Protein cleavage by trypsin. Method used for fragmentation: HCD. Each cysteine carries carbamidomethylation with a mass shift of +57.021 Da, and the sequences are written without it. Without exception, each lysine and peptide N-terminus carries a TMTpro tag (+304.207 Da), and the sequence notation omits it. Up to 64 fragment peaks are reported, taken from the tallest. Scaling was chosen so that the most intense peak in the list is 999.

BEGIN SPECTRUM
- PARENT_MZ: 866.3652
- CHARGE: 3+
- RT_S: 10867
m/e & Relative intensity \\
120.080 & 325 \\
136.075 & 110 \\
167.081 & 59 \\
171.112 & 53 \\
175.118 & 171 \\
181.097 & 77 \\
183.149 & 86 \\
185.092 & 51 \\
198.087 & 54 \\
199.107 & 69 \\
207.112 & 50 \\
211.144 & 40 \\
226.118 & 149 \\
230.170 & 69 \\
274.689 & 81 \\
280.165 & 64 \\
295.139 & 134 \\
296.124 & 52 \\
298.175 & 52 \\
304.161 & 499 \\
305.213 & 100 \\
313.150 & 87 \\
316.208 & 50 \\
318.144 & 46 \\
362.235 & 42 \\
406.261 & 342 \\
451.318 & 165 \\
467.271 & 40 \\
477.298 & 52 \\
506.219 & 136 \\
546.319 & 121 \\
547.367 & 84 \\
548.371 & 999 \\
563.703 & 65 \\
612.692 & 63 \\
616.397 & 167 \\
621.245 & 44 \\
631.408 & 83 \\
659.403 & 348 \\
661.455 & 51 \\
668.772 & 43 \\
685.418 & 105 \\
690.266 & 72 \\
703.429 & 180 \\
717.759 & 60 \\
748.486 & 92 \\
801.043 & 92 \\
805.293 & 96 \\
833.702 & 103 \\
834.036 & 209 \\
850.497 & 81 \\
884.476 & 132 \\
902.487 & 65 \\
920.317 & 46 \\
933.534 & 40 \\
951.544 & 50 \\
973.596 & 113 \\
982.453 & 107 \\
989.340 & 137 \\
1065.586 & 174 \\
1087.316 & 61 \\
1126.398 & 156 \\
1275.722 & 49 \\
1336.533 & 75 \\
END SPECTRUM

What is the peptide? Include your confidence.
TPLSFTNPLHS(ph)DDS(ph)DSDER
Confidence in the match: very high, 99%

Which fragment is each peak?
120.080: imm F; 175.118: y(1); 280.165: int. PLS-H2O; 295.139: int. TNP-H2O; 298.175: int. PLS; 304.161: y(2); 305.213: intact tag; 313.150: int. TNP; 406.261: b(1); 506.219: y(4); 612.692: y(10)-H3PO4^2; 616.397: b(3); 621.245: y(5); 685.418: b(4)-H2O; 690.266: y(6)-H3PO4; 703.429: b(4); 717.759: y(12)-H3PO4^2; 805.293: y(7)-H3PO4; 833.702: p-H3PO4^3; 834.036: p-H3PO4^3 iso1; 850.497: b(5); 920.317: y(8)-H3PO4; 933.534: b(6)-H2O; 951.544: b(6); 1065.586: b(7); 1087.316: y(9)-H3PO4; 1275.722: b(9)

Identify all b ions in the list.
b1, b3, b4, b5, b6, b7 and b9.

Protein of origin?
Tyrosine-protein phosphatase non-receptor type 12 (PTPN12, Q05209), residues 593 to 611.

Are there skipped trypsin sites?
Count: 0.

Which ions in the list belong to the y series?
y1, y2, y4 and y5.